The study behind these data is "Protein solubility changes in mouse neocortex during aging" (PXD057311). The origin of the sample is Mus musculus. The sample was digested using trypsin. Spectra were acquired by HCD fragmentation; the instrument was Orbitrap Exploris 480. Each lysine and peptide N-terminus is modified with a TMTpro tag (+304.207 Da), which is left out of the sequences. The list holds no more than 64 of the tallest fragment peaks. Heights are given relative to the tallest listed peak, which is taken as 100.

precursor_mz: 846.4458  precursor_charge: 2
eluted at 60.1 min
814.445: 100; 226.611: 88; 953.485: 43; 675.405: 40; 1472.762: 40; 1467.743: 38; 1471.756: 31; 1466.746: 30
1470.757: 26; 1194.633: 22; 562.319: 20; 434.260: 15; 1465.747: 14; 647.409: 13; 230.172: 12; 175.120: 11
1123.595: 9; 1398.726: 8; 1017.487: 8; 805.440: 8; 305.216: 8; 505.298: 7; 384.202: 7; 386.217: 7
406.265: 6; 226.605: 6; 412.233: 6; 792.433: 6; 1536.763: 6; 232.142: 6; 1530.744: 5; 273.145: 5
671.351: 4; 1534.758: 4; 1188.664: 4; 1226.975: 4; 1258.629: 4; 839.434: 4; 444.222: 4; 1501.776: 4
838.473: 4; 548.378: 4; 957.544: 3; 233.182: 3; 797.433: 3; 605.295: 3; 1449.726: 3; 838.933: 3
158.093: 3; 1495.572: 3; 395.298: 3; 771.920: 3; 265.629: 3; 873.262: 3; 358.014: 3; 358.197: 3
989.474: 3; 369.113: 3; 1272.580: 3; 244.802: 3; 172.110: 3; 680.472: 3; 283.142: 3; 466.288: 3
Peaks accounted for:
y1 +R 175.120
y2 +G 232.142
y10 1017.487
y13 +AGL 1258.629
b1 +E 434.260
b2 +A 505.298
b3 +G 562.319
b4 +L 675.405
b7 +PGQ 957.544
y1-NH3 158.093
y4-CH4SO 412.233
y7-CH4SO 671.351
y10-CH4SO 953.485
y12-CH4SO 1123.595
y13-CH4SO 1194.633
a1 406.265
a4 647.409
prec-CH4SO++ 814.445
cleaved tag 305.216
What it could be: {"EAGLPGQATSPM[+15.9949]GR": 0.99}
PTMs: oxidation on M12
Molecular formula: C64[13C]7H119N19[15N]2O24S
Theoretical neutral mass: 1690.8633 Da
Error: +8.1 ppm
Bond coverage: 7 of 13
Protein: Atypical kinase COQ8A, mitochondrial (Coq8a, Q60936)
Position in protein: 124-137